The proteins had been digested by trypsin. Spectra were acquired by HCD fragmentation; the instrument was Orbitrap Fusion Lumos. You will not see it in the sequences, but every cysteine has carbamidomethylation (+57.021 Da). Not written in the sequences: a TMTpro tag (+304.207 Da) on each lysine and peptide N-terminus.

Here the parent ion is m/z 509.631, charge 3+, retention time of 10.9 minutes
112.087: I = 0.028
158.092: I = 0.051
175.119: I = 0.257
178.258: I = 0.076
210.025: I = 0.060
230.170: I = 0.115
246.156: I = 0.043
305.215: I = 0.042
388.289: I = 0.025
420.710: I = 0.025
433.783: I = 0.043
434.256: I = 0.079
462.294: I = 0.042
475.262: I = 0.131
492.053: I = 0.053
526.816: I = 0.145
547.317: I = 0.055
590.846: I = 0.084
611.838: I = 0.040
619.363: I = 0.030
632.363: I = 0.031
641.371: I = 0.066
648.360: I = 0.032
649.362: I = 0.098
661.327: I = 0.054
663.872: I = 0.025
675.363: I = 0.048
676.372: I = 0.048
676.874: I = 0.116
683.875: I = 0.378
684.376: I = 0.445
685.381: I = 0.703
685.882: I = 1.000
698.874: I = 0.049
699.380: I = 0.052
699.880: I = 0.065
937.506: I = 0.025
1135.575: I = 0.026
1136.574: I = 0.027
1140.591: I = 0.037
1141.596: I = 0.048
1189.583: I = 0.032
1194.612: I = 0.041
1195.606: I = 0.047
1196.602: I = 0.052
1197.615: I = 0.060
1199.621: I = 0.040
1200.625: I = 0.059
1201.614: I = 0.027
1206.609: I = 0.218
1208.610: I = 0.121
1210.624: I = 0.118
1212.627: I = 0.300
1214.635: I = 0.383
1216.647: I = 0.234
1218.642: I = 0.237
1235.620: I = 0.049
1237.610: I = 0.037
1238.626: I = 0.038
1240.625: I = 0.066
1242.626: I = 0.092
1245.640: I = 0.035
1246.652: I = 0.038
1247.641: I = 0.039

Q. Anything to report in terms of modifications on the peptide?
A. None.

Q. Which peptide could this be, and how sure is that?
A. {"EKGEQTAR": 0.99}

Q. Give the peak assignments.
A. 112.09 imm R-NH3 | 158.09 y1-NH3 | 175.12 y1 | 246.16 y2 | 305.22 whole tag | 433.78 b2^2+ | 434.26 b1 | 462.29 b3^2+ | 475.26 y4 | 526.82 b4^2+ | 547.32 y7^2+ | 590.85 b5^2+ | 632.36 b6-H2O^2+ | 641.37 b6^2+ | 661.33 y6

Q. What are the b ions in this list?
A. b1, b2, b3, b4, b5 and b6.